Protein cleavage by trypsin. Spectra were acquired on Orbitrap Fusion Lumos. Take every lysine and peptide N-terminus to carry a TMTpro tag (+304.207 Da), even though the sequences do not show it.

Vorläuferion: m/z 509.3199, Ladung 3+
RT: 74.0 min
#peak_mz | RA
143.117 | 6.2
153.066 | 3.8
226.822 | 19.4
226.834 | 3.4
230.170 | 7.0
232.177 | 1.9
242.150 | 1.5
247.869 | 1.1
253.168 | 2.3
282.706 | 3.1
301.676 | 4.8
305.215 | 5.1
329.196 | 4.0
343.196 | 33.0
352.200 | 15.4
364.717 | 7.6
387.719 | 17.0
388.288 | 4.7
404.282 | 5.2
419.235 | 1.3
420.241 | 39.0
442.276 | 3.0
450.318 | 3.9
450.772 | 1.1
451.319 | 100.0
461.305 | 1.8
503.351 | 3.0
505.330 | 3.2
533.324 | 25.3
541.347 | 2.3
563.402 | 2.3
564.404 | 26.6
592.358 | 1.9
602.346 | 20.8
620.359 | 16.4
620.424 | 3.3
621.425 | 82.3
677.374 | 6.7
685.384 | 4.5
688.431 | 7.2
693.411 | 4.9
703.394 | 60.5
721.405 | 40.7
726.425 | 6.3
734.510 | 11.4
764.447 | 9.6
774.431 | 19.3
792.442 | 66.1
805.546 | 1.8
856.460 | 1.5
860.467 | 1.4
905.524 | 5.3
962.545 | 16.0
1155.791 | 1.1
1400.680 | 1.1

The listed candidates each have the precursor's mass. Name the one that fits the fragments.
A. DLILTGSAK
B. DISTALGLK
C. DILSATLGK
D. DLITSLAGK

It is B, DISTALGLK. Matching the b and y ions to the spectrum gives 3 for A, 13 for B, 5 for C and 3 for D.

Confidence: firm, 99%
Identified fragments:
mz,ion
451.319,y1
564.404,y2
282.706,y2^2
621.425,y3
734.510,y4
805.546,y5
420.241,b1
533.324,b2
620.359,b3
721.405,b4
792.442,b5
905.524,b6
962.545,b7
602.346,b3-18
703.394,b4-18
774.431,b5-18
505.330,a2
592.358,a3
693.411,a4
764.447,a5
242.150,int(ALG)
343.196,int(TALG)
305.215,whole tag
Likely interfering peptide: VVGQLGQVLGPR [z=3] - y3 329.196, y4 442.276, b2 503.351, y5 541.347, b4 688.431, y7 726.425